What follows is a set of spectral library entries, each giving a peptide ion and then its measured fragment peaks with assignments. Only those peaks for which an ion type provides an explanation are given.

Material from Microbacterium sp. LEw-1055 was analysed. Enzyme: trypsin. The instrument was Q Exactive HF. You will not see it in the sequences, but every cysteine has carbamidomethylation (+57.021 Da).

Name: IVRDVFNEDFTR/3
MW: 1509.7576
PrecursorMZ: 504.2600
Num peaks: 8
120.081 999 immonium F
175.119 347 y1
276.166 90 y2
423.235 238 y3
484.290 110 b4
538.259 211 y4
555.360 98 a5
583.357 71 b5
Posterior probability: 99%

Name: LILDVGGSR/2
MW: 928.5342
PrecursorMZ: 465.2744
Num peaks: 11
72.081 29 immonium V
86.097 999 immonium L/I
158.093 19 y1-NH3
175.119 77 y1
199.181 369 a2
227.176 99 b2
376.195 55 y4
475.261 161 y5
590.287 67 y6
686.340 20 y7-NH3
703.373 99 y7
Posterior probability: 99%